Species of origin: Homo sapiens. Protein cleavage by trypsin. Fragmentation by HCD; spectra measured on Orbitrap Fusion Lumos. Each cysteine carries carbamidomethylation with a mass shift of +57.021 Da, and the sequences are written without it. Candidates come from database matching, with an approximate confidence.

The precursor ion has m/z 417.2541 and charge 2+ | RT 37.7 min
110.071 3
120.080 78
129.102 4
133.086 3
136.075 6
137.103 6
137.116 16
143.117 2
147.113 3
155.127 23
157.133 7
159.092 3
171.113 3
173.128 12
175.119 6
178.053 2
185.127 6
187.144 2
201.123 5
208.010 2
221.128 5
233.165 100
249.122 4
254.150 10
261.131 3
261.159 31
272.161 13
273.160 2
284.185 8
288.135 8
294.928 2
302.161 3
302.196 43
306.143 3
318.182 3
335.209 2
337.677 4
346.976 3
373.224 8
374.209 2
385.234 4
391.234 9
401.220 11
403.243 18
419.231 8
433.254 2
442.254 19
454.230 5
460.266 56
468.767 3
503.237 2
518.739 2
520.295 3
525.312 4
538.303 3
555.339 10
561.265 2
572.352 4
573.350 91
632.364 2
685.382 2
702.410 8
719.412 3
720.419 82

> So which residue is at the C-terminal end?
K, that is, lysine.

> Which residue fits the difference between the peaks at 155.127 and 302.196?
Observed 147.069, residue mass 147.068, matched to phenylalanine (F).

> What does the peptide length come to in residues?
7 amino acid residues.

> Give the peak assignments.
155.127 y1; 302.196 y2; 403.243 y3; 460.266 y4; 573.350 y5; 720.419 y6; 261.159 b2; 137.116 y1-H2O; 284.185 y2-H2O; 385.234 y3-H2O; 442.254 y4-H2O; 555.339 y5-H2O; 702.410 y6-H2O; 233.165 a2; 143.117 int(IG-CO); 171.113 int(IG); 221.128 int(TF-CO); 249.122 int(TF); 254.150 int(IGT-H2O); 272.161 int(IGT); 288.135 int(GTF-H2O); 306.143 int(GTF); 318.182 int(FIG); 419.231 int(FIGT); 120.080 imm. F

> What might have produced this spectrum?
IFIGTFK[Label:13C(6)15N(2)]
Confidence: secure
Runners-up: none